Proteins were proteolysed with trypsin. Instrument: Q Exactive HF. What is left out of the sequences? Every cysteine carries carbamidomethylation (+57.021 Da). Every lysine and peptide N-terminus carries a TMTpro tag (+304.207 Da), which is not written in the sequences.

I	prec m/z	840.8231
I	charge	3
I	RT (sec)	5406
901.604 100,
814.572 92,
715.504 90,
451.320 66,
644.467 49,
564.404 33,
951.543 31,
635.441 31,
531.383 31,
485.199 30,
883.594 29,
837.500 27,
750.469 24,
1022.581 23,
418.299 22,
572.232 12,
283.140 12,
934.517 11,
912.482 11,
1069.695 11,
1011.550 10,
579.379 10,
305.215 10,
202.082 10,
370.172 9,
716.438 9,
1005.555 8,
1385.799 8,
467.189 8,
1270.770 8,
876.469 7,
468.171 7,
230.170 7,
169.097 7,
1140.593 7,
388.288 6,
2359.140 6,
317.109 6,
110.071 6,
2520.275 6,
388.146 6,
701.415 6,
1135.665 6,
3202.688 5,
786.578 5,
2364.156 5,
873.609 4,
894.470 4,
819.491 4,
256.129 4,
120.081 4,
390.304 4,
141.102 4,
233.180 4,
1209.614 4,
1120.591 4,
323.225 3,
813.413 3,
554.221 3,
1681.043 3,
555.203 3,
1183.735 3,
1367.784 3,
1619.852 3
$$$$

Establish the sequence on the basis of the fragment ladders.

The precursor appears at m/z 840.8231 with charge 3+; its neutral mass is 2519.447 Da.

The y series is read from the C-terminus and starts from water plus a proton (19.018):
y1 451.320: +432.302 = K(+304.21)
y2 564.404: +113.084 = L/I
y3 635.441: +71.037 = A
y4 750.469: +115.028 = D
y5 837.500: +87.031 = S
y6 951.543: +114.043 = N
y7 1022.581: +71.038 = A
y8 1135.665: +113.084 = L/I
y ion 1619.852: +484.187 = an unassigned stretch
Remaining mass between the last y ion and MH+: 900.60 = an unassigned stretch

b ladder, starting at 1.007 for a proton, read from the N-terminus:
b1 418.299: +417.292 = L/I with the terminal +304.21
b2 531.383: +113.084 = L/I
b3 644.467: +113.084 = L/I
b4 715.504: +71.037 = A
b5 814.572: +99.068 = V
b6 901.604: +87.032 = S
b8 1069.695: +168.091 = a gap that could be A + P
b9 1183.735: +114.040 = N
b10 1270.770: +87.035 = S
b11 1385.799: +115.029 = D

Result: LLLAVS[168.091]NSDLANSDALK, incomplete where a mass is shown. L = Leu or Ile.

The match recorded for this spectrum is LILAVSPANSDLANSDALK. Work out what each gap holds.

The gap of 168.091 is PA, calculated 168.090.
Total: 2519.446 Da calculated, 2519.447 Da from the precursor.

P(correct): 0.99
Labelled peaks: {"y1": 451.32, "y2": 564.40, "y3": 635.44, "y4": 750.47, "y5": 837.50, "y6": 951.54, "y7": 1022.58, "y8": 1135.67, "y13": 1619.85, "b1": 418.30, "b2": 531.38, "b3": 644.47, "b4": 715.50, "b5": 814.57, "b6": 901.60, "b8": 1069.70, "b9": 1183.74, "b10": 1270.77, "b11": 1385.80, "y5-H2O": 819.49, "y6-NH3": 934.52, "y7-NH3": 1005.56, "y15-H2O^2": 894.47, "b6-H2O": 883.59, "b11-H2O": 1367.78, "a1": 390.30, "a5": 786.58, "a6": 873.61, "int PA-CO": 141.10, "int PA": 169.10, "int NS": 202.08, "int SPA": 256.13, "int PAN": 283.14, "int NSD": 317.11, "int SPAN": 370.17, "int ANSD": 388.15, "int PANSD": 485.20, "intact tag": 305.22}